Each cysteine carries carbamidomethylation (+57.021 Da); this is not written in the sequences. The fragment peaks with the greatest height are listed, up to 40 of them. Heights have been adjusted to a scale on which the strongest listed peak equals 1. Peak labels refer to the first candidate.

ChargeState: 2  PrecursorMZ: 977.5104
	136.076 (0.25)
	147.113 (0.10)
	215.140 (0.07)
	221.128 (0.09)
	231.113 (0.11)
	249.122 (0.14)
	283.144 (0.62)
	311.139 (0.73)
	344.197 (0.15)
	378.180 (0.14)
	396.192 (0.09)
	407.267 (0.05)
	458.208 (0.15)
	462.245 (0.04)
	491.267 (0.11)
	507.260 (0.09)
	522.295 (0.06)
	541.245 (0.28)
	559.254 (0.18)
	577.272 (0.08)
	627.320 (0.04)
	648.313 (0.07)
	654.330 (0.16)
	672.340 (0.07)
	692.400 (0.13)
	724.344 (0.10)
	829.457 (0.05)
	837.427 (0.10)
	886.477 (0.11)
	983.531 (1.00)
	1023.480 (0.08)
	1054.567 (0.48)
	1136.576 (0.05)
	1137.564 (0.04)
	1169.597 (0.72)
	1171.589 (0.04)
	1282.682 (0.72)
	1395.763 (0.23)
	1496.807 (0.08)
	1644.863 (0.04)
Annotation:
  147.11 y1
  407.27 y3
  522.30 y4
  692.40 y5
  829.46 y6
  886.48 y7
  983.53 y8
  1054.57 y9
  1169.60 y10
  1282.68 y11
  1395.76 y12
  1496.81 y13
  311.14 b2
  458.21 b3
  559.25 b4
  672.34 b5
  541.25 b4-H2O
  654.33 b5-H2O
  283.14 a2
  215.14 internal TL
  221.13 internal FT-CO
  231.11 internal FT-H2O
  249.12 internal FT
  378.18 internal FFT-H2O
  396.19 internal FFT
  462.25 internal PGHK(+42.01)
  577.27 internal PGHK(+42.01)D
  724.34 internal PGHK(+42.01)DF
  136.08 immonium Y
Potential peptides:
1. YFFTLIDAPGHK(+42.01)DFIK - 0.90
Calculated mass: 1953.0036 Da
Precursor mass error: +1.3 ppm
Intensity explained: 90%
Bonds covered: 13 of 15
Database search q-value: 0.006
Source protein: Elongation factor 1-alpha (ef1a, A0A060HQ54)
Protein positions: 87-102
Organism: Nitrososphaera viennensis
Residues the ladder does not order: Y1-F2, F14-I15

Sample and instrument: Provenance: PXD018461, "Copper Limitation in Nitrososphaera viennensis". The sample was taken from Nitrososphaera viennensis EN76. Proteins were cut into peptides with trypsin. Spectra from Q Exactive Plus. Peaks come from MaxQuant's processed lists, in which most multiply charged fragments are given as 1+.